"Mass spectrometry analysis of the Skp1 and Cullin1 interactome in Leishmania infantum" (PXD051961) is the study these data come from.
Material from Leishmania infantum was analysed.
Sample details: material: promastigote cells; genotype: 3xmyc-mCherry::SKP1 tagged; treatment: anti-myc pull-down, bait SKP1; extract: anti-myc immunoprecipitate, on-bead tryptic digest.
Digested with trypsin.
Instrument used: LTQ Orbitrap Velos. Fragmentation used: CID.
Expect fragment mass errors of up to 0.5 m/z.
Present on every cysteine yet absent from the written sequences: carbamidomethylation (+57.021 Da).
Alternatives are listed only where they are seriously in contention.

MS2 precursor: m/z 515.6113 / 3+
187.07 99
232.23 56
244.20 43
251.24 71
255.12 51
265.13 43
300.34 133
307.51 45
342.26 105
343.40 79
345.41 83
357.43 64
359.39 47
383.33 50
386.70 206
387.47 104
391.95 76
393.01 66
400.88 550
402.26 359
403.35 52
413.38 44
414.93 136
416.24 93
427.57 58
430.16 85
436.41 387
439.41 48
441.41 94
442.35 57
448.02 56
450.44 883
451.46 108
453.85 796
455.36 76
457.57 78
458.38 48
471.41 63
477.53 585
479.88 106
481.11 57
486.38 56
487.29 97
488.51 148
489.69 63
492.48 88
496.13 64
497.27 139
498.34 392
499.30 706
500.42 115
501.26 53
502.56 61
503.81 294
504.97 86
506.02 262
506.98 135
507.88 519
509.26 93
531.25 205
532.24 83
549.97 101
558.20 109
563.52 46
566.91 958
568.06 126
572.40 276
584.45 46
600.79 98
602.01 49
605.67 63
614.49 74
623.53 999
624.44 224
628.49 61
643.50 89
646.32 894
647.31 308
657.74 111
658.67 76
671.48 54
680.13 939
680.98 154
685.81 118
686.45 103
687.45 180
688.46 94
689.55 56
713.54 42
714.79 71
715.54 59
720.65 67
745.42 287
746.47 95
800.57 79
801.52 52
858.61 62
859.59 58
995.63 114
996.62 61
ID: DALLHHLVDEGLGR [0.99]
Modifications: none; Molecular formula: C67H109N21O21; Calculated mass: 1543.8107 Da; Backbone bonds with an ion: 13 of 13; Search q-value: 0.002; Residues the ladder does not order: none
Explained peaks: 187.07 = b2, 232.23 = y2, 400.88 = b7 2+, 402.26 = y4, 403.35 = y4 isotope, 413.38 = b4, 416.24 = y11 3+, 441.41 = b8-H2O 2+, 450.44 = b8 2+, 453.85 = y12 3+, 477.53 = y13 3+, 498.34 = y9 2+, 507.88 = b9 2+, 531.25 = y5, 532.24 = y5 isotope, 566.91 = y10 2+, 572.40 = b10 2+, 600.79 = b11 2+, 623.53 = y11 2+, 646.32 = y6, 647.31 = y6 isotope, 680.13 = y12 2+, 685.81 = b13 2+, 687.45 = b6, 688.46 = b6 isotope, 745.42 = y7, 746.47 = y7 isotope, 800.57 = b7, 801.52 = b7 isotope, 858.61 = y8, 995.63 = y9